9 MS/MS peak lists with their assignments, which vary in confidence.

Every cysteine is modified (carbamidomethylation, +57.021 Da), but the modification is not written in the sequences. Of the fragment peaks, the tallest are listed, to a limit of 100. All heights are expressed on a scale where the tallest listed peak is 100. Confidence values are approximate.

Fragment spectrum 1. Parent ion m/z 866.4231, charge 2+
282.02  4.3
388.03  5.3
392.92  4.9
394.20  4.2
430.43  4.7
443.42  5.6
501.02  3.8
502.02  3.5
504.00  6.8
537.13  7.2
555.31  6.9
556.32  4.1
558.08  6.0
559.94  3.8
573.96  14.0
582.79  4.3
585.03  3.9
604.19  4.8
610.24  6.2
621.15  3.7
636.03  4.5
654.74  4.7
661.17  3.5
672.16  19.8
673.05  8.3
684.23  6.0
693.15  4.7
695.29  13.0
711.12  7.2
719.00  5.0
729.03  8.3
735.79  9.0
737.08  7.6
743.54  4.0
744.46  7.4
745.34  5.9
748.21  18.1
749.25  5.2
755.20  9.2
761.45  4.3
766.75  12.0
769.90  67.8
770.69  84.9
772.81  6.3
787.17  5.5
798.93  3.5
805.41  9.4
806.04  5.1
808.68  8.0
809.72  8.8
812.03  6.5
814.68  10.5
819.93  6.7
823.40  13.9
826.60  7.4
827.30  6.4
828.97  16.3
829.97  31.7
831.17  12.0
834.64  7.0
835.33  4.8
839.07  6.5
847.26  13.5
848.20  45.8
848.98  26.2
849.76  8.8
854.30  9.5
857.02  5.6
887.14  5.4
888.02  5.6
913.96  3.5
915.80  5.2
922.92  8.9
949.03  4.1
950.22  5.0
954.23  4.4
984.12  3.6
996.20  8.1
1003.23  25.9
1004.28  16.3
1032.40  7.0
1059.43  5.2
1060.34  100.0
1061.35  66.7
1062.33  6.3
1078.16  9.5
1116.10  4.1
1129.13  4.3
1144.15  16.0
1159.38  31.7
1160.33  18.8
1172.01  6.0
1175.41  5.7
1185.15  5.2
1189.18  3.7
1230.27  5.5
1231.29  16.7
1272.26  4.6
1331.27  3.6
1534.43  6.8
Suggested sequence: PTDSTAVGPASGSGSDVVK 0.99
Marked peaks:
604.19  y6
672.16  b7
673.05  b7 13C
711.12  b8-H2O
748.21  y8
749.25  y8 13C
835.33  y9
1003.23  y11
1004.28  y11 13C
1060.34  y12
1061.35  y12 13C
1159.38  y13
1160.33  y13 13C

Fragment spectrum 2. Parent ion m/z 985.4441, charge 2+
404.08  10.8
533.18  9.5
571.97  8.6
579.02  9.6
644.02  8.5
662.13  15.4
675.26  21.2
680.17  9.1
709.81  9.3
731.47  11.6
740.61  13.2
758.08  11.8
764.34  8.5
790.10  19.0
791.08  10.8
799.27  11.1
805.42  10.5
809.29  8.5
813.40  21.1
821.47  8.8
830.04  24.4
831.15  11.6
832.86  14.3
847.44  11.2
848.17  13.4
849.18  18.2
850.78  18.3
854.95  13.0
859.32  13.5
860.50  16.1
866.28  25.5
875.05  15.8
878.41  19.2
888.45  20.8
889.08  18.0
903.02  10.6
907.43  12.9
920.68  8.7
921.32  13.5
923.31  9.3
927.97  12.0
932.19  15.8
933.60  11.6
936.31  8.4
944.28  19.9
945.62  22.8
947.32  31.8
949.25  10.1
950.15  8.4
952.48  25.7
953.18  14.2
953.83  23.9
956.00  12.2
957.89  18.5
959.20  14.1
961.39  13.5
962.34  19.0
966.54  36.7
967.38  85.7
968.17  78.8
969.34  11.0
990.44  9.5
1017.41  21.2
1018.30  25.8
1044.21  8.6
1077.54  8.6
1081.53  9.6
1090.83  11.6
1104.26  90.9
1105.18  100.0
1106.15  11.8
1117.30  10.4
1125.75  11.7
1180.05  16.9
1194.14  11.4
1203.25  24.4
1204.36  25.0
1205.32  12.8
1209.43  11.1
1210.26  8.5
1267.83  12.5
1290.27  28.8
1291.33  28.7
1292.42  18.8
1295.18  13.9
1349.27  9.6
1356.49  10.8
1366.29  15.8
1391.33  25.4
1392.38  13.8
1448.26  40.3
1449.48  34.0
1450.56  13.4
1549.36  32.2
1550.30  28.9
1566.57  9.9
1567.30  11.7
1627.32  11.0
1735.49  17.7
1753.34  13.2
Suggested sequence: SM(ox)ADTGTSVSNLDAAEWAK 0.99
Marked peaks:
404.08  y3
533.18  y4
579.02  b6
675.26  y6
680.17  b7
790.10  y7
791.08  y7 13C
832.86  y16^2+
903.02  y8
953.18  b10
1017.41  y9
1104.26  y10
1180.05  b12
1203.25  y11
1290.27  y12
1291.33  y12 13C
1295.18  b13
1349.27  b14-NH3
1366.29  b14
1391.33  y13
1392.38  y13 13C
1448.26  y14
1549.36  y15
1550.30  y15 13C
1566.57  b16
1735.49  y17

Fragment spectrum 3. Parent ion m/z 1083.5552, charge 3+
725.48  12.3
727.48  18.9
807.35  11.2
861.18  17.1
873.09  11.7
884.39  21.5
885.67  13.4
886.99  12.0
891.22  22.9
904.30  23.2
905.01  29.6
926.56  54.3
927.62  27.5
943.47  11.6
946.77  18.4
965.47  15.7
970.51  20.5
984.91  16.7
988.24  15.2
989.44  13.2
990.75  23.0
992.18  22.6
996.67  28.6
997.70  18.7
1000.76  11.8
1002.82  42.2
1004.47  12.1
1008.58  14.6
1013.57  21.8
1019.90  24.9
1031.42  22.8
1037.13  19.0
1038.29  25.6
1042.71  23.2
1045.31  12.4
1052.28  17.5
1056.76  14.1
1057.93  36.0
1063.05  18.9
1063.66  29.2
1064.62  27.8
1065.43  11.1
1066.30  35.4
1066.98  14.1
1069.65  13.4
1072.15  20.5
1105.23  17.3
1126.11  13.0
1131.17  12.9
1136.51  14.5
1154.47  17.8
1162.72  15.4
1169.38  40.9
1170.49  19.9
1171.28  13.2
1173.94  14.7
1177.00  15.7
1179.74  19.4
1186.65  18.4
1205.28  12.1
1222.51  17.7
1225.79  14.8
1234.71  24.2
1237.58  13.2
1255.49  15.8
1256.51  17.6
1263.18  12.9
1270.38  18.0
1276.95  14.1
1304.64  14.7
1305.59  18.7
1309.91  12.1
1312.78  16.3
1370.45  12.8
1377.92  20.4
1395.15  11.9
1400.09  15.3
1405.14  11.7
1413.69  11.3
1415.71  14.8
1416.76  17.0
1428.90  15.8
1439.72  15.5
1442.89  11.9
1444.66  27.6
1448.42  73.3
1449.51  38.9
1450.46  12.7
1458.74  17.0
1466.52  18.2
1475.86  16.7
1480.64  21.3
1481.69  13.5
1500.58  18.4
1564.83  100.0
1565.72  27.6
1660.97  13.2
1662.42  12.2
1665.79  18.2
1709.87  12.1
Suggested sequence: no reliable match

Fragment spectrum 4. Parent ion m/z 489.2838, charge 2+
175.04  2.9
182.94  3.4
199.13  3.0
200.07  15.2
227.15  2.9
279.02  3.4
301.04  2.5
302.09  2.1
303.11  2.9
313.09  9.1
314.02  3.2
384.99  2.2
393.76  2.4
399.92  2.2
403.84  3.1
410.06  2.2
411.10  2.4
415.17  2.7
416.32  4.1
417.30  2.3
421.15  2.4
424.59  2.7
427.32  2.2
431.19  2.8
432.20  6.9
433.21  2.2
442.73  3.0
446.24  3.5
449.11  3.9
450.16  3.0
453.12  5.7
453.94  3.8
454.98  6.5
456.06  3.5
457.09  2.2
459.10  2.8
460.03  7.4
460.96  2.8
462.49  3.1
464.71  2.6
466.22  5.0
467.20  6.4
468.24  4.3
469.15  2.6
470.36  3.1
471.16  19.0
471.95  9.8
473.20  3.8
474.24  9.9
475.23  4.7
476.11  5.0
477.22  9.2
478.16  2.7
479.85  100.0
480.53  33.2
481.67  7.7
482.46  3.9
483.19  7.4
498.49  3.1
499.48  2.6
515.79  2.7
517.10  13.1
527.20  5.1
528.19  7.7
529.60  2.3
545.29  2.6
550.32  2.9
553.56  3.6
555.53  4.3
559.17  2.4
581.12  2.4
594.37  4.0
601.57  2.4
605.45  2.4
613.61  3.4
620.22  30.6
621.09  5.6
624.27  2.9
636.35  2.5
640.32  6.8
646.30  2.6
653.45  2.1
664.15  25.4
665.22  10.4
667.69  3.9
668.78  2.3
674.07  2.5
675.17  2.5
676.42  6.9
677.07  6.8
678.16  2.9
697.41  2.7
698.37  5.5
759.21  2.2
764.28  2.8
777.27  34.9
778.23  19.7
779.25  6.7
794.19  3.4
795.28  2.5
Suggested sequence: AQLFTLQR via the M+1 peak 0.99
Marked peaks:
175.04  y1
182.94  b2-NH3
200.07  b2
313.09  b3
460.03  b4
460.96  b4 13C
479.85  parent-H2O^2+
480.53  parent-NH3^2+
517.10  y4
664.15  y5
665.22  y5 13C
777.27  y6
778.23  y6 13C

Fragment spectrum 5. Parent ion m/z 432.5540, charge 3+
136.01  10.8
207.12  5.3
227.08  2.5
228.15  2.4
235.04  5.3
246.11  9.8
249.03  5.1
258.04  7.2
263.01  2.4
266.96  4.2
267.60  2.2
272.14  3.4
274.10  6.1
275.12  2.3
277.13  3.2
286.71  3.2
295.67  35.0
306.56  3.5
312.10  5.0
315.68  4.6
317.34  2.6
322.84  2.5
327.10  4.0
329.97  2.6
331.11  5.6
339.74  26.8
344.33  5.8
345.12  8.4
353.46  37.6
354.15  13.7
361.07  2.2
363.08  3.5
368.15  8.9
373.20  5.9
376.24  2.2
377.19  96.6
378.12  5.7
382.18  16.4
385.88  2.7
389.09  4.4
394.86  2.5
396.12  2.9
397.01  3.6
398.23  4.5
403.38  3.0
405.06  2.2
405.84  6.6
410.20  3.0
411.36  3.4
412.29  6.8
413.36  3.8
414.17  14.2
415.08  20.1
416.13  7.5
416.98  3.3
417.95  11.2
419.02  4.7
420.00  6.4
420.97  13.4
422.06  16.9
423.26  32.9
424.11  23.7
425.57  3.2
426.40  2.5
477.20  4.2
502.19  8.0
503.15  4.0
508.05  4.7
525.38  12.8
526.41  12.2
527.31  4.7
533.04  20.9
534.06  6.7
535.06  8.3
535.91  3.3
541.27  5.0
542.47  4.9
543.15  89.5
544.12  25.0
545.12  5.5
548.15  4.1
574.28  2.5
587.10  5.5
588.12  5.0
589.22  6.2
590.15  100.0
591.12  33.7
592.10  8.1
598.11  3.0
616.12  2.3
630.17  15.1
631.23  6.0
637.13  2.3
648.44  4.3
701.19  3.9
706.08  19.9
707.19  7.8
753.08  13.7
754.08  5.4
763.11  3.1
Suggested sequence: DKVSIYGN(deam)GDVK 0.95
Marked peaks:
136.01  immonium Y
246.11  y2
295.67  y6^2+
353.46  b6^2+
361.07  y3
368.15  y7-H2O^2+
377.19  y7^2+
382.18  b7^2+
417.95  y4
533.04  y5
534.06  y5 13C
543.15  b5
544.12  b5 13C
590.15  y6
591.12  y6 13C
706.08  b6
707.19  b6 13C
753.08  y7
754.08  y7 13C

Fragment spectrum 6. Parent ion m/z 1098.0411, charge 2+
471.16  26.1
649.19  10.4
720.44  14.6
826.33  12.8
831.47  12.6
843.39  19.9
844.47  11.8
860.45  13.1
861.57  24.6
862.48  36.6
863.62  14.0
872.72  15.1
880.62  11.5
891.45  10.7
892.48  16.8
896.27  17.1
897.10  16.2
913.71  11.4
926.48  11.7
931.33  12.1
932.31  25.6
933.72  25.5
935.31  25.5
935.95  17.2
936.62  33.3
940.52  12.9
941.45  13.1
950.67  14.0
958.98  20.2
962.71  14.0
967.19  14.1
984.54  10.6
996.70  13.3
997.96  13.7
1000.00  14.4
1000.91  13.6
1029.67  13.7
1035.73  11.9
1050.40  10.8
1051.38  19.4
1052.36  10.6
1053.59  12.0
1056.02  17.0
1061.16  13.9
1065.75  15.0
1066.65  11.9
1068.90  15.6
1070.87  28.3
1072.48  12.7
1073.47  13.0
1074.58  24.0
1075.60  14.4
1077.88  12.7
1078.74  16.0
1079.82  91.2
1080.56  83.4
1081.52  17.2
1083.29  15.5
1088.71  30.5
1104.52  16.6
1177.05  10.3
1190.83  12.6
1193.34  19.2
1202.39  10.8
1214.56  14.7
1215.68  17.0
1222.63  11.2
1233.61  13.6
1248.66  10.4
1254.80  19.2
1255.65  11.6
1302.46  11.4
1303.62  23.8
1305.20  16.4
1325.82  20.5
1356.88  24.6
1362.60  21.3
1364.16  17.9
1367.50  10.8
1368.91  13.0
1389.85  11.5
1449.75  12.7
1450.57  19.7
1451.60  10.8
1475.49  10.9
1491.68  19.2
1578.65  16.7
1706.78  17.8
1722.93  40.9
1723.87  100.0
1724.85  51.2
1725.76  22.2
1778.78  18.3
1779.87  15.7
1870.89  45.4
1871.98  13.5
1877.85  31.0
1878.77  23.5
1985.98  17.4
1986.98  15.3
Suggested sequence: HADFPGSNN(deam)GTGFFQTVVGLK via the M+1 peak 0.35 / HADFPGSNNGTGFFQ(deam)TVVGLK via the M+1 peak 0.15
Marked peaks, assuming the first:
471.16  b4
826.33  b8
862.48  y17^2+
891.45  y8
935.95  y18^2+
941.45  b9
1088.71  parent-H2O^2+
1303.62  b13
1450.57  b14
1451.60  b14 13C
1578.65  b15
1723.87  y17
1724.85  y17 13C
1778.78  b17
1779.87  b17 13C
1870.89  y18
1871.98  y18 13C
1877.85  b18
1878.77  b18 13C
1985.98  y19
1986.98  y19 13C

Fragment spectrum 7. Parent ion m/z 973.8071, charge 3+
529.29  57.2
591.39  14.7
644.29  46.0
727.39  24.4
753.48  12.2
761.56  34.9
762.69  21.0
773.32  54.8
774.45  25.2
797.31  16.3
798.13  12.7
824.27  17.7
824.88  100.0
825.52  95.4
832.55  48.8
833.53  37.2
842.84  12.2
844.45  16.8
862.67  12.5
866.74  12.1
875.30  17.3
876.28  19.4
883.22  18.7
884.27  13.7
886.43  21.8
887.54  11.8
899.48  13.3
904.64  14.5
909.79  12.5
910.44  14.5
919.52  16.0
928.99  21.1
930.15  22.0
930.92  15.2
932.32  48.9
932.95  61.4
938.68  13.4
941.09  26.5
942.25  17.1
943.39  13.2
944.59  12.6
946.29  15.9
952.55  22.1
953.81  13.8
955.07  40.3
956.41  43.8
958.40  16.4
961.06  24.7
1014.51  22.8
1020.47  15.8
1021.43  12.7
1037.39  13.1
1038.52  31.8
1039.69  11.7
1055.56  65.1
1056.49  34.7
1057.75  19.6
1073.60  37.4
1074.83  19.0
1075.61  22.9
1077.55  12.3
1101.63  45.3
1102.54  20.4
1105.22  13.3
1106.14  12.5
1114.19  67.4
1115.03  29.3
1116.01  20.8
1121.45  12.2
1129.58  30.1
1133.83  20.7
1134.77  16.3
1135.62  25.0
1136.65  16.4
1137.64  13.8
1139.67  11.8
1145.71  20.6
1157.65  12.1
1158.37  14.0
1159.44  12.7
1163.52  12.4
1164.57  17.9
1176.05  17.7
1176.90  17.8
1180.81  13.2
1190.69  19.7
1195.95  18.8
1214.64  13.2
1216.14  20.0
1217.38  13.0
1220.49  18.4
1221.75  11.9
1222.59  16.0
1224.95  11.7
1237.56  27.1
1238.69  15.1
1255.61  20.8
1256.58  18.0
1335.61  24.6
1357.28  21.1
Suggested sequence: ENLLNSVADVTVNGDYISQIEDPEQR via the M+1 peak 0.99
Marked peaks:
529.29  y4
644.29  y5
773.32  y6
774.45  y6 13C
832.55  y14^2+
886.43  y7
887.54  y7 13C
932.32  y16^2+
956.41  b9
1014.51  y8
1038.52  b10-NH3
1055.56  b10
1056.49  b10 13C
1073.60  b20^2+
1101.63  y9
1102.54  y9 13C
1214.64  y10
1255.61  b12
1256.58  b12 13C

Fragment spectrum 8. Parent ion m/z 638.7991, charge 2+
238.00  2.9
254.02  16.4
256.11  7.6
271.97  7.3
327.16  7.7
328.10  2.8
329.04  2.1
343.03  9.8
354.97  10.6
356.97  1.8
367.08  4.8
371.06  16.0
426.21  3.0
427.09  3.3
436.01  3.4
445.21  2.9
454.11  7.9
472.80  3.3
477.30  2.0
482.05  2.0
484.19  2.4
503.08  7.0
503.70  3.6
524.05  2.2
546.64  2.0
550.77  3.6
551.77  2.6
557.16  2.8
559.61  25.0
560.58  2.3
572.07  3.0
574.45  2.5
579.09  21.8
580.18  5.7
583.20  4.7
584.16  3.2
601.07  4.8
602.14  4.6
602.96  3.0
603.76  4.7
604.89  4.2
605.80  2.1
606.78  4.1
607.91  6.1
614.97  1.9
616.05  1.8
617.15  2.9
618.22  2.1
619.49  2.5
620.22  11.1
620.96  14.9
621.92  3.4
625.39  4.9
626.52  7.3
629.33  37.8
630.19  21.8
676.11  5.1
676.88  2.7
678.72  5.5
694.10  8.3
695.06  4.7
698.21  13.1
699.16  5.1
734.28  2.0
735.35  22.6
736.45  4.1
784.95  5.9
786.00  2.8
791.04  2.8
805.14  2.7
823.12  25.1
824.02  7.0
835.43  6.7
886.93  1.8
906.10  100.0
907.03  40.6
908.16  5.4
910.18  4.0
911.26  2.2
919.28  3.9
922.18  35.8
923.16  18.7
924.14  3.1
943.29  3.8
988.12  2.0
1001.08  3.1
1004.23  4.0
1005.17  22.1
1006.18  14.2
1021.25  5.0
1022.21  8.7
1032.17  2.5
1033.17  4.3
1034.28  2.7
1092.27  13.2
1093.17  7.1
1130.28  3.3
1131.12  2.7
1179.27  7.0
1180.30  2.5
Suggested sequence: ASLVN(deam)DADDVEK 0.98
Marked peaks:
254.02  b3-H2O
271.97  b3
343.03  a4
356.97  y3-H2O
371.06  b4
559.61  y10^2+
601.07  b6
629.33  parent-H2O^2+
676.11  y6
906.10  y8
907.03  y8 13C
1005.17  y9
1006.18  y9 13C
1130.28  b11
1131.12  b11 13C

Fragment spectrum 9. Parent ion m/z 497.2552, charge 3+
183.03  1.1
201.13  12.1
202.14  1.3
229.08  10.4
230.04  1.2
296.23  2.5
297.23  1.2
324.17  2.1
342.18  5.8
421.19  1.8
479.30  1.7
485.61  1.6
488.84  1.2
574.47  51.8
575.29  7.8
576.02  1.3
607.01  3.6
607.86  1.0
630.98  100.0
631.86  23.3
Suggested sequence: DLIGNFFSDPVHK via the M+1 peak 0.80
Marked peaks:
201.13  a2
229.08  b2
324.17  b3-H2O
342.18  b3
574.47  y10^2+
630.98  y11^2+

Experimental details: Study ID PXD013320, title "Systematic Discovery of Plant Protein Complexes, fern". Material from Ceratopteris richardii was analysed. The peptides come from proteins digested with trypsin. Source instrument: Orbitrap Fusion. The fragment scans are low resolution (about ±0.5 m/z).